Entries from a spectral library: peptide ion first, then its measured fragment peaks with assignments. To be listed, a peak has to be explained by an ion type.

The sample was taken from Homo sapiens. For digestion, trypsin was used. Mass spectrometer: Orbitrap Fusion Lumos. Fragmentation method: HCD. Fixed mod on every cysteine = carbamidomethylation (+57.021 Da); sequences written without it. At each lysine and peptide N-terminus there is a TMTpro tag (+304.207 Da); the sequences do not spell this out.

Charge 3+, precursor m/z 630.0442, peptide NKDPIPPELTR
175.118 146 y1
305.214 70 intact tag
324.154 56 internal PPE
389.249 130 y3
419.257 51 b1
483.797 640 b3^2
532.323 58 b4^2
588.865 235 b5^2
615.345 69 y5
695.371 126 y6-NH3
712.398 507 y6
922.534 999 y8
Reliability: very high, 99%

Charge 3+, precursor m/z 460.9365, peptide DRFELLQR
120.081 343 F immonium
175.119 999 y1
286.151 267 y2-NH3
288.675 172 b2^2
303.177 192 y2
305.214 282 intact tag
416.261 380 y3
420.242 198 b1
426.730 440 b4^2
481.282 695 y7^2
483.273 316 b5^2
529.345 643 y4
539.815 238 b6^2
559.316 297 b2-NH3
658.388 428 y5
706.384 178 b3-NH3
805.456 557 y6
Reliability: very high, 99%

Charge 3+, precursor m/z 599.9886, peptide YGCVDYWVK
136.076 559 Y immonium
159.092 779 W immonium
215.103 53 internal VD
305.215 54 intact tag
360.225 40 y3-NH3^2
451.320 842 y1
468.278 146 b1
525.300 115 b2
550.389 719 y2
657.335 67 a3
685.330 412 b3
736.468 196 y3
756.403 33 a4
784.399 86 b4
899.425 999 b5
899.533 32 y4
1034.493 130 a6
1062.487 382 b6
Reliability: very high, 99%